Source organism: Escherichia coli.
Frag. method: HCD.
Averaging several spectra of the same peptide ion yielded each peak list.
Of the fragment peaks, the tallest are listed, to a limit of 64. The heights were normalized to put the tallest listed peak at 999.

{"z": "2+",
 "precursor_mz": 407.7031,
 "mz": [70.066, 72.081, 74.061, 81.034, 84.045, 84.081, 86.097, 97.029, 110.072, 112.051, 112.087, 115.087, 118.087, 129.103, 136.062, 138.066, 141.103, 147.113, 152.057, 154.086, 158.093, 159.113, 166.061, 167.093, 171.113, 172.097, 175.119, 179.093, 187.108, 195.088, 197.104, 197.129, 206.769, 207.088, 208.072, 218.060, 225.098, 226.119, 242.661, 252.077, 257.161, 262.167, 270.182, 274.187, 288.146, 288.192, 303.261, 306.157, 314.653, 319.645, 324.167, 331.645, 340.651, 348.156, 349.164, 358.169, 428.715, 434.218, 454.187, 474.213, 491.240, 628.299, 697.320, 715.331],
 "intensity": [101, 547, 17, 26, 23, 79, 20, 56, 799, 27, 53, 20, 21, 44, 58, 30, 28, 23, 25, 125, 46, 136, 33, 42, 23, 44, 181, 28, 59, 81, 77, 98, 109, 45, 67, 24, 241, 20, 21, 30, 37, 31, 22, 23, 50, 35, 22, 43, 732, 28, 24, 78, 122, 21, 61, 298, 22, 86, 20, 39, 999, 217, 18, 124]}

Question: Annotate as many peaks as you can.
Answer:
175.119 → y1
274.187 → y2
434.218 → y3
491.240 → y4
628.299 → y5
314.653 → y5²⁺
715.331 → y6
358.169 → y6²⁺
187.108 → b2
324.167 → b3
158.093 → y1-NH3
257.161 → y2-NH3
474.213 → y4-NH3
697.320 → y6-H2O
349.164 → y6-H2O²⁺
306.157 → b3-H2O
159.113 → a2
167.093 → int(HG-CO)
195.088 → int(HG)
197.104 → int(SH-CO)
207.088 → int(SH-H2O)
218.060 → int(GC[+57.0215])
225.098 → int(SH)
454.187 → int(HGC[+57.0215]V)
72.081 → V immonium
110.072 → H immonium
112.087 → R-NH3 immonium

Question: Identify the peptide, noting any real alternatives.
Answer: VSHGC[+57.0215]VR (high, 99%)

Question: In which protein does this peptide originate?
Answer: Probable L,D-transpeptidase YbiS (ybiS, P0AAX8), residues 206 to 212.

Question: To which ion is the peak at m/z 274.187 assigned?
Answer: m/z 274.187 is y2: the last 2 residues (VR), charge 1+.